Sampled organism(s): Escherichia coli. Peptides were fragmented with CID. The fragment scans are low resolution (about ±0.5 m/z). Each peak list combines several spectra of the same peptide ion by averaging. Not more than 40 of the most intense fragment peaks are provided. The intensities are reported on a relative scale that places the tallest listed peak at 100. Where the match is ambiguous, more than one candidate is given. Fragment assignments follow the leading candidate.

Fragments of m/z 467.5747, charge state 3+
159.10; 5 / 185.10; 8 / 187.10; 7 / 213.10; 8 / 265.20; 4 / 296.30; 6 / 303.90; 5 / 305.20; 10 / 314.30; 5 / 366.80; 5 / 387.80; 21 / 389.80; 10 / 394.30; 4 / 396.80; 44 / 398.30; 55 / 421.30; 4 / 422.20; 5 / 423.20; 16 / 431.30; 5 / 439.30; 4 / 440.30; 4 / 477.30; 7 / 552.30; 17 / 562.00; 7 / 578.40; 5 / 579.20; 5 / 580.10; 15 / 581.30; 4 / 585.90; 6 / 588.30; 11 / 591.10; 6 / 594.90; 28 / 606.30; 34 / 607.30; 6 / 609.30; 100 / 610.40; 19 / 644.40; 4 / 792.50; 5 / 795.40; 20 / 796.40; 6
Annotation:
423.20,y3
552.30,y4
609.30,y5
305.20,y5++
795.40,y6
398.30,y6++
594.90,y9++
644.40,y10++
213.10,b2
314.30,b3
477.30,b4
606.30,b5
792.50,b6
396.80,b6++
588.30,b5-H2O
387.80,b6-H2O++
185.10,a2
159.10,immonium W
607.30,b5 M+1
610.40,y5 M+1
796.40,y6 M+1
Top candidate: IVTYEWGEYLK, very high, 99%
Modifications: none
Chemical formula: C68H97N13O19
Protein: Dipeptide-binding protein (dppA, P23847)
Position in protein: 409-419